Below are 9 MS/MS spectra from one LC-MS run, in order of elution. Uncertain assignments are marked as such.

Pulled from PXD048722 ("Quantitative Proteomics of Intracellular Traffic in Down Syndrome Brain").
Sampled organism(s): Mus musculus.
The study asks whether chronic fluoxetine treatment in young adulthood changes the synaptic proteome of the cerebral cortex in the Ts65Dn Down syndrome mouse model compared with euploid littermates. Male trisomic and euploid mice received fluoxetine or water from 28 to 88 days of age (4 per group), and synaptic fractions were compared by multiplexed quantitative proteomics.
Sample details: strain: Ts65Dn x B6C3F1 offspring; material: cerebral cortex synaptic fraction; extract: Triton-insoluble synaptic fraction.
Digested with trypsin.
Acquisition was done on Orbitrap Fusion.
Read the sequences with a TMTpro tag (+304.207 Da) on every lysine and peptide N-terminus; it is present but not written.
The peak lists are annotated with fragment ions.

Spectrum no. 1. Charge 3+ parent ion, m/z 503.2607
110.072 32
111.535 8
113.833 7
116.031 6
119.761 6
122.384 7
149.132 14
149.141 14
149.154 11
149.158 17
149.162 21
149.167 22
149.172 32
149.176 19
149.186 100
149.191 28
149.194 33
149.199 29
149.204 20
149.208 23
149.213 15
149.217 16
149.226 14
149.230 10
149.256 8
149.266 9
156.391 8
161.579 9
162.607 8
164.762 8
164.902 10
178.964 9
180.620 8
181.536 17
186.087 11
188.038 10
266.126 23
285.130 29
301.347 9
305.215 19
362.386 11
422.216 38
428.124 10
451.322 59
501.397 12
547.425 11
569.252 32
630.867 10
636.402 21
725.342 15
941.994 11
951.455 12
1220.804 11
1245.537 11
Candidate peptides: not identified

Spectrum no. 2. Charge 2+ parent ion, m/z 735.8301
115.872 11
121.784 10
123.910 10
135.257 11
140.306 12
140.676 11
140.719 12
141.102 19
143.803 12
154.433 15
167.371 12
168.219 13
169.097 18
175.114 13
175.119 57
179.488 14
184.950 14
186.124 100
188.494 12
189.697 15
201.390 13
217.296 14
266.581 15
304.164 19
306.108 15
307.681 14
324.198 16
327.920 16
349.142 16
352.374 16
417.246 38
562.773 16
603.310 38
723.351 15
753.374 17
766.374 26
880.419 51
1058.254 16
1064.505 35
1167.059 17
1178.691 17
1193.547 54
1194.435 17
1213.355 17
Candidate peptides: no reliable match

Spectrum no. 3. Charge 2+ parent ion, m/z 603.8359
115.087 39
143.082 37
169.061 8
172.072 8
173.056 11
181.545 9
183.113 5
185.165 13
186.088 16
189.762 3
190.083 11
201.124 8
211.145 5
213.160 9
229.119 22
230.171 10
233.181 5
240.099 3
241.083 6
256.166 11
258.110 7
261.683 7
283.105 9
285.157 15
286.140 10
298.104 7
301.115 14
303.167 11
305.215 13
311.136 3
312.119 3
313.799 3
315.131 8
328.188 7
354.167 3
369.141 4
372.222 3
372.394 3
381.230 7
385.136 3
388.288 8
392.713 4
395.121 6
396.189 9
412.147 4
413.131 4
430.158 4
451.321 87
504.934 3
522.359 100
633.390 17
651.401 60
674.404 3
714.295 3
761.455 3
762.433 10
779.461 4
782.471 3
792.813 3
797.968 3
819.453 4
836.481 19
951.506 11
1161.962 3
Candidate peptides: unassigned

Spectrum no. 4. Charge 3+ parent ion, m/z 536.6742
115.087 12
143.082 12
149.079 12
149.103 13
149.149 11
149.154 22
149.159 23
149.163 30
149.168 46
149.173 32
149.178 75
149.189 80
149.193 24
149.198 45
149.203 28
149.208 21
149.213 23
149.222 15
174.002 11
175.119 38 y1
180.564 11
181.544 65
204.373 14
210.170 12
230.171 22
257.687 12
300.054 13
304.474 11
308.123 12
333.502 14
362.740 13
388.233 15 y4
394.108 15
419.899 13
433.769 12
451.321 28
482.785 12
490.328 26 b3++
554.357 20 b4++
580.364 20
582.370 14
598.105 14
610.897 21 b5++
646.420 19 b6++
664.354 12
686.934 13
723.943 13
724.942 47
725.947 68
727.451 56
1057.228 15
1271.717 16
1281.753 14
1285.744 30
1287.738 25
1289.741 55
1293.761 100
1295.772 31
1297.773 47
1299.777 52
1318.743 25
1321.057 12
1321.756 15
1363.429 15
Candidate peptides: {"ELKQLAAAR": 0.55}

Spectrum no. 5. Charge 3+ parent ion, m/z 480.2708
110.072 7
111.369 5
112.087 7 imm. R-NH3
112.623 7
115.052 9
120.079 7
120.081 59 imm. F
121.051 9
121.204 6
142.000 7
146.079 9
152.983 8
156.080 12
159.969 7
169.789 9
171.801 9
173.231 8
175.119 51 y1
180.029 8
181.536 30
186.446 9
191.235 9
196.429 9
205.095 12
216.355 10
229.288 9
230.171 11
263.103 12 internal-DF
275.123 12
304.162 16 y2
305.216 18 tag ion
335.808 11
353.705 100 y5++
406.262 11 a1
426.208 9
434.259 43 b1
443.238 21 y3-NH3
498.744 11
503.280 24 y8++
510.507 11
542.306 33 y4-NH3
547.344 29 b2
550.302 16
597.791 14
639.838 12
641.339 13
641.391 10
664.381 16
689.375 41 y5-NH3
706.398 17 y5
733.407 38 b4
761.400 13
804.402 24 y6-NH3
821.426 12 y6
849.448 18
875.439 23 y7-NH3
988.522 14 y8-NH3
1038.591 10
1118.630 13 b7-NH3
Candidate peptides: {"ELADFVRER": 0.95}
PTMs: only the fixed ones
Source protein: F-BAR domain only protein 2 (Fcho2, Q3UQN2)
Organism: Mus musculus
Residues whose order the peaks leave open: F5-R7

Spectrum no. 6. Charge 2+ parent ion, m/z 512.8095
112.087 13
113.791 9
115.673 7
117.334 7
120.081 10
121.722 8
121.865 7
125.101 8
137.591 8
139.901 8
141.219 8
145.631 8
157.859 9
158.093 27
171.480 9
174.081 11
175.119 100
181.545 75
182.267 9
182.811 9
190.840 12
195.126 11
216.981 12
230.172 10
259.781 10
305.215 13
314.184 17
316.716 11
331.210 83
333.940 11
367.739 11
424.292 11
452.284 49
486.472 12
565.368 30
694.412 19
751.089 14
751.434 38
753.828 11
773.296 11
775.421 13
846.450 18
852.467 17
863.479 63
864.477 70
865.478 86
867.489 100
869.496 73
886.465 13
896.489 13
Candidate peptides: no peptide assigned

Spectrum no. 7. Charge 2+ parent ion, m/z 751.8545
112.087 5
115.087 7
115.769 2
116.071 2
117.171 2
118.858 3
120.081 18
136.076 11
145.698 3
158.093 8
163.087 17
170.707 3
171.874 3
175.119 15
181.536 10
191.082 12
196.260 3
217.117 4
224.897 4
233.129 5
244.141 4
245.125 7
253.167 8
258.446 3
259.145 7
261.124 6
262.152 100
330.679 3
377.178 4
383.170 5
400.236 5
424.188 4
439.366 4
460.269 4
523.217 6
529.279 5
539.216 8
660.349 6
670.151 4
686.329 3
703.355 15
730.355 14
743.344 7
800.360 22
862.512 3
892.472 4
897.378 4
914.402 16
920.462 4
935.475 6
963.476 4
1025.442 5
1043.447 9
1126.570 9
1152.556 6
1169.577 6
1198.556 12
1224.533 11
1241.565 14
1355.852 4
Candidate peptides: unassigned

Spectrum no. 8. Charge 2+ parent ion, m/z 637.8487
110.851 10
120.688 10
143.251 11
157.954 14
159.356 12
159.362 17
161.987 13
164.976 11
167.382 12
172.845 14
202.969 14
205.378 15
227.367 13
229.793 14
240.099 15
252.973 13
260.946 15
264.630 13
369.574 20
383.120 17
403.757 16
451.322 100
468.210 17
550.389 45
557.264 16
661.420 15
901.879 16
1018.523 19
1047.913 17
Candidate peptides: no reliable match

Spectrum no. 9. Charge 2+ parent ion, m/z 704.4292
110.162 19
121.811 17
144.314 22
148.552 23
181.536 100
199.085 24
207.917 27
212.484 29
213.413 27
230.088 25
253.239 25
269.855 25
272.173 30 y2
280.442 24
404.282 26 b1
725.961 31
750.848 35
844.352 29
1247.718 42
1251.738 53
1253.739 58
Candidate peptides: {"VVPAATHRPR": 0.60}